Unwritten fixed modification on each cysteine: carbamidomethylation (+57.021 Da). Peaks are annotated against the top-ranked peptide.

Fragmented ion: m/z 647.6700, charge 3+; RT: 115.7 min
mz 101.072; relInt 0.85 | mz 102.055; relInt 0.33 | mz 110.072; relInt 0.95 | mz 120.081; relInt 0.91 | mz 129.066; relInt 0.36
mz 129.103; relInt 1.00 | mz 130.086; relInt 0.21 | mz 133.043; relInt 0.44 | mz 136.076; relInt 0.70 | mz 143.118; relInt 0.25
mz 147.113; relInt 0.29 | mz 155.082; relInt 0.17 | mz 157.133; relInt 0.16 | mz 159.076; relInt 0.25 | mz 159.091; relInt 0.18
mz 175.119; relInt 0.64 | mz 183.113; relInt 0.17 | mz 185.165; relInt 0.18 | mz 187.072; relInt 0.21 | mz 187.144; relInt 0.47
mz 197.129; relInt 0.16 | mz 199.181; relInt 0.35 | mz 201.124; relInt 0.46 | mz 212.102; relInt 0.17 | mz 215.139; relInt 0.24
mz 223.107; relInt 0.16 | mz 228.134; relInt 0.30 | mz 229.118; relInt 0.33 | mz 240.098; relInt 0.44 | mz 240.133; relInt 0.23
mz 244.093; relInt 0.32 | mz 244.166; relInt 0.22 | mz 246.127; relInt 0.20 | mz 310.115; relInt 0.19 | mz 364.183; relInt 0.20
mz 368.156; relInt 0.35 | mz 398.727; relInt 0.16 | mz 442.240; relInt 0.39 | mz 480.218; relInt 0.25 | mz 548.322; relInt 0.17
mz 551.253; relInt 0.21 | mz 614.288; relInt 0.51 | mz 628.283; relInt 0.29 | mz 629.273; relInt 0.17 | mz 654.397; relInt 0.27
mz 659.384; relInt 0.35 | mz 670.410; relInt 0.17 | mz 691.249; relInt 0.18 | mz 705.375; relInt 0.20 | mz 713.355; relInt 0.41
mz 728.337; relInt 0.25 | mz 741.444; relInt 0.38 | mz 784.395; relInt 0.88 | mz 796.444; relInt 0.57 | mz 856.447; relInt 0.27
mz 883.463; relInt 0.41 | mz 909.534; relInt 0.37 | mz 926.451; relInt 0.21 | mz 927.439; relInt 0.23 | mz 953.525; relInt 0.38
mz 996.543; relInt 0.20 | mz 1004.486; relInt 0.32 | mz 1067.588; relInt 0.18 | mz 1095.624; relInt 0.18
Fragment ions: 147.113 (y1+ +K) | 442.240 (y4+ +HAS) | 614.288 (y6+ +GD) | 713.355 (y7+ +V) | 784.395 (y8+ +A) | 883.463 (y9+ +V) | 996.543 (y10+ +L) | 1067.588 (y11+ +A) | 129.103 (y1-H2O+) | 130.086 (y1-NH3+) | 240.098 (b2-NH3+) | 368.156 (b3-NH3+) | 628.283 (b5-H2O+) | 629.273 (b5-NH3+) | 728.337 (b6-NH3+) | 926.451 (b8-H2O+) | 927.439 (b8-NH3+) | 101.072 (a1+) | 228.134 (int. AVG) | 310.115 (int. GDH) | 110.072 (immonium H) | 120.081 (immonium F)
Candidates, best first:
#1 QQQFNVQALVAVGDHASK picked at isotope +1 - 0.85
#2 anything else - 0.15
Modifications: none
Intensity explained: 45%
From protein: Aspartate--tRNA ligase, cytoplasmic (DARS1, P14868)
Position in protein: 82-99
Observed mass: 1939.988 Da (M+1 peak)
Residues whose order the peaks leave open: Q1-Q7, G13-D14, H15-S17

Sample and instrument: The sample under study is from Homo sapiens. The sample: strain: ZR-75-1; material: cultured breast cancer cells; health: breast carcinoma cell line; method: label-free LC-MS/MS, Q Exactive. Cleavage enzyme: trypsin. The fragmentation method was HCD.